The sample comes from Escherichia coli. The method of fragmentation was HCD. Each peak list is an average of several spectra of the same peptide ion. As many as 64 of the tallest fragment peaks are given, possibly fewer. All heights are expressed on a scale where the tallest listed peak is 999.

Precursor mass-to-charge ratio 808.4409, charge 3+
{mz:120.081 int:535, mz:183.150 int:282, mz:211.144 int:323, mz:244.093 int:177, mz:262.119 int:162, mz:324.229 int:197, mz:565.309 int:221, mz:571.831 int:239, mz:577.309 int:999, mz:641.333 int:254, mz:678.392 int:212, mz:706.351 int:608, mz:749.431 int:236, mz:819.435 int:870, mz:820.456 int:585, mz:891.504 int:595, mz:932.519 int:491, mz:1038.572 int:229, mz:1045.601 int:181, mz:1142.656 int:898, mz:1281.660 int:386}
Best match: NLSHIIAAAFNEPLLLEPAYAR (99%)
PTMs: none
Elemental formula: C112H175N29O31
Cleavages seen: 11 of 21
Stretches of unproven order: N1-I5, N11-E12, P18-R22
Fragment matches:
- 577.309: y5
- 1142.656: y10
- 819.435: y7
- 706.351: y6
- 891.504: b9
- 120.081: Imm-F
- 932.519: y8
- 1281.660: b12
- 211.144: int(PL)
- 183.150: int(PL-CO)
- 641.333: b12++
- 571.831: y10++
- 749.431: b7
- 1038.572: b10
- 565.309: b5
- 678.392: b6
- 324.229: int(PLL)
- 1045.601: y9
- 244.093: int(NE)
- 262.119: int(FN)